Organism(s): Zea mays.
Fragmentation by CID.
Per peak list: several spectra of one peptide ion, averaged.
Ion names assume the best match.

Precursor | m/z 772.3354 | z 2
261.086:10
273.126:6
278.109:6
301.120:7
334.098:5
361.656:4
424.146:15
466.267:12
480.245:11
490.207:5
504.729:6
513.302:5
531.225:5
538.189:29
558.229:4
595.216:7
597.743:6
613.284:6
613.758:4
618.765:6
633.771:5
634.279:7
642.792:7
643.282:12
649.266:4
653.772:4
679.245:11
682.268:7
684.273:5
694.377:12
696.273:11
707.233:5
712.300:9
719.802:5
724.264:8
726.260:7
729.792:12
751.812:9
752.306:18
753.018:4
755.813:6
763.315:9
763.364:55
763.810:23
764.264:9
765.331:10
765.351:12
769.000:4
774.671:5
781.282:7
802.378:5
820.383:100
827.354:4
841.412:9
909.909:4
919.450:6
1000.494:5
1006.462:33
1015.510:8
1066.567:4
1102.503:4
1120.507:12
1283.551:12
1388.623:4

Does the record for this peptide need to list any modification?
No reportable modification.

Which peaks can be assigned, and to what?
| m/z | ion |
|---|---|
| 261.09 | b2 |
| 273.13 | NW-CO internal |
| 278.11 | YN internal |
| 301.12 | NW internal |
| 424.15 | b3 |
| 480.25 | y4 |
| 538.19 | b4 |
| 633.77 | y11-NH3²⁺ |
| 634.28 | y11-NH3²⁺ iso1 |
| 696.27 | a5 |
| 707.23 | b5-NH3 |
| 724.26 | b5 |
| 763.32 | precursor-H2O²⁺ |
| 763.36 | y7 |
| 763.81 | precursor-NH3²⁺ |
| 764.26 | b6-NH3 |
| 781.28 | b6 |
| 802.38 | y8-H2O |
| 820.38 | y8 |
| 1006.46 | y9 |
| 1102.50 | y10-H2O |
| 1120.51 | y10 |
| 1283.55 | y11 |

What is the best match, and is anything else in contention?
MEYNWGPDAASFR (0.99)

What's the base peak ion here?
The ion y8 gives the peak at m/z 820.383; it corresponds to the last 8 residues (GPDAASFR), charge 1+.

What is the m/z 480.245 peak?
The peak at m/z 480.245 is y4: the last 4 residues (ASFR), charge 1+.